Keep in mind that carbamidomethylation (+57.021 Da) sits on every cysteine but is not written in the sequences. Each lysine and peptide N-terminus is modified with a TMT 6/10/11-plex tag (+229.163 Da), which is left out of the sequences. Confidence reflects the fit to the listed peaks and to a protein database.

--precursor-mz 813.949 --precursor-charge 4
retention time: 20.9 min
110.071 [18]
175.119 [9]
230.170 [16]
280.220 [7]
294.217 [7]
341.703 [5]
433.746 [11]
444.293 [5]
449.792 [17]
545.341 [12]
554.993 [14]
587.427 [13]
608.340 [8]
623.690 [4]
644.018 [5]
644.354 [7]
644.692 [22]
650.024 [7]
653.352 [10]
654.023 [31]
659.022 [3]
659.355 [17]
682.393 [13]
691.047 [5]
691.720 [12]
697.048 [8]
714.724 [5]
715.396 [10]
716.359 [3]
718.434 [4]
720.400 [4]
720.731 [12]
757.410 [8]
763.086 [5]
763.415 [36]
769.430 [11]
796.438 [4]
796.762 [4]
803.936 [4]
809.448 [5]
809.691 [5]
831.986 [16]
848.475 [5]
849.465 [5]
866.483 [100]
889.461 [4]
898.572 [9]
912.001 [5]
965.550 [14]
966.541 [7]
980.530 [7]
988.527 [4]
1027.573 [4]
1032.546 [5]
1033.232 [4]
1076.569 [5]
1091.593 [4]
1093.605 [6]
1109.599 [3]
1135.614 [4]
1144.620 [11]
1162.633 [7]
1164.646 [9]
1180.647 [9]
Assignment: KPVDEYKDCH(ox)LAQVPSHTVVAR
Probability correct: 70%
Other candidates: n/a
Precursor neutral mass: 3251.767 Da
Assigned peaks: 110.071 = immonium H, 175.119 = y1, 230.170 = intact tag, 294.217 = b1++, 341.703 = y6++, 433.746 = y8++, 444.293 = y4, 449.792 = b4++, 545.341 = y5, 554.993 = b8+++, 587.427 = b1, 608.340 = b9+++, 659.355 = b10+++, 682.393 = y6, 697.048 = b11+++, 720.731 = b12+++, 763.415 = b13+++, 769.430 = y7, 796.438 = b14+++, 809.448 = prec-H2O++++, 809.691 = prec-NH3++++, 831.986 = b8++, 848.475 = y8-H2O, 849.465 = y8-NH3, 866.483 = y8, 889.461 = y21+++, 898.572 = b4, 912.001 = b9++, 965.550 = y9, 988.527 = b10++, 1093.605 = y10, 1135.614 = b13-H2O++, 1144.620 = b13++, 1164.646 = y11

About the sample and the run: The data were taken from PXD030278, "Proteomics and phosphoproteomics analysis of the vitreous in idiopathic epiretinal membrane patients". The sample was prepared from Homo sapiens. The protein sample was treated with trypsin for digestion. Instrument used: Orbitrap Exploris 480. Fragmentation used: HCD.